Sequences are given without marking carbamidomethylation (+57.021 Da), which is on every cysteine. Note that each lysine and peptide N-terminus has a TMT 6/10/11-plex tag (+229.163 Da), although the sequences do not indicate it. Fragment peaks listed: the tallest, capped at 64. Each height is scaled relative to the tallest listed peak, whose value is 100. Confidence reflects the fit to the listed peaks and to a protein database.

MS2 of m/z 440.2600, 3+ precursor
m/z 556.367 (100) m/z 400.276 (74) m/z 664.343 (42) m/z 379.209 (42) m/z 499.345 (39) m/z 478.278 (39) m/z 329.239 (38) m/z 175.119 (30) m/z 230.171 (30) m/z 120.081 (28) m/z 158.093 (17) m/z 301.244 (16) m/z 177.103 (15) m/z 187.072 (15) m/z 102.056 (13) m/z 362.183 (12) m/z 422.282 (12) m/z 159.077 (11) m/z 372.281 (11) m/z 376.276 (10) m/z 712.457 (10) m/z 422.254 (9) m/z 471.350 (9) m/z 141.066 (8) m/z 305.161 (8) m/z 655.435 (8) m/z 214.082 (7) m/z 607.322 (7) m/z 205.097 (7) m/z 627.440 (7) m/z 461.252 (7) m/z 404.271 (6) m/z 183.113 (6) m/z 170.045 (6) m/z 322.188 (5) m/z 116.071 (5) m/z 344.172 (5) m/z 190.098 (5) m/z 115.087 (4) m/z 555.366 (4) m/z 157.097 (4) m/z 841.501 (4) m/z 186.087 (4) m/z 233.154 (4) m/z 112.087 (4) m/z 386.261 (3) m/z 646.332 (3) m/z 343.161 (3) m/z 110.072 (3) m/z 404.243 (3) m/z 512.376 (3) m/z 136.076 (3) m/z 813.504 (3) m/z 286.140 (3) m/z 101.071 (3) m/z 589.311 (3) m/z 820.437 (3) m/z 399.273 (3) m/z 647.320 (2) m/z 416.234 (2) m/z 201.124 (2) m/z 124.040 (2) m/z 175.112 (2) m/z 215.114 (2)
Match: VAVGVGEVGFR, fairly confident, 90%
Theoretical neutral mass: 1317.7608 Da
Bonds covered: 10 of 10
Species: Mus musculus
Neutral mass: 1317.758 Da
Interpreted peaks:
m/z 556.367 (100) [b4+] m/z 400.276 (74) [b2+] m/z 664.343 (42) [y6+] m/z 379.209 (42) [y3+] m/z 499.345 (39) [b3+] m/z 478.278 (39) [y4+] m/z 329.239 (38) [b1+] m/z 175.119 (30) [y1+] m/z 230.171 (30) [whole tag] m/z 120.081 (28) [F immonium] m/z 158.093 (17) [y1-NH3+] m/z 301.244 (16) [a1+] m/z 177.103 (15) [internal-GF-CO] m/z 187.072 (15) [internal-GE] m/z 102.056 (13) [E immonium] m/z 362.183 (12) [y3-NH3+] m/z 422.282 (12) [none] m/z 159.077 (11) [internal-GE-CO] m/z 372.281 (11) [a2+] m/z 376.276 (10) [none] m/z 712.457 (10) [b6+] m/z 422.254 (9) [none] m/z 471.350 (9) [a3+] m/z 141.066 (8) [none] m/z 305.161 (8) [y2-NH3+] m/z 655.435 (8) [b5+] m/z 214.082 (7) [none] m/z 607.322 (7) [y5+] m/z 205.097 (7) [internal-GF] m/z 627.440 (7) [a5+] m/z 461.252 (7) [y4-NH3+] m/z 404.271 (6) [none] m/z 183.113 (6) [none] m/z 170.045 (6) [none] m/z 322.188 (5) [y2+] m/z 116.071 (5) [none] m/z 344.172 (5) [none] m/z 190.098 (5) [none] m/z 115.087 (4) [none] m/z 555.366 (4) [none] m/z 157.097 (4) [internal-VG] m/z 841.501 (4) [b7+] m/z 186.087 (4) [none] m/z 233.154 (4) [none] m/z 112.087 (4) [R-NH3 immonium] m/z 386.261 (3) [none] m/z 646.332 (3) [y6-H2O+] m/z 343.161 (3) [internal-GVGE] m/z 110.072 (3) [none] m/z 404.243 (3) [none] m/z 512.376 (3) [none] m/z 136.076 (3) [none] m/z 813.504 (3) [a7+] m/z 286.140 (3) [internal-VGE] m/z 101.071 (3) [none] m/z 589.311 (3) [y5-H2O+] m/z 820.437 (3) [y8+] m/z 399.273 (3) [none] m/z 647.320 (2) [y6-NH3+] m/z 416.234 (2) [none] m/z 201.124 (2) [none] m/z 124.040 (2) [none] m/z 175.112 (2) [none] m/z 215.114 (2) [none]

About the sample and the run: The sample comes from Mus musculus. Sample details: material: skeletal muscle. Digest: trypsin. Which instrument? Q Exactive HF.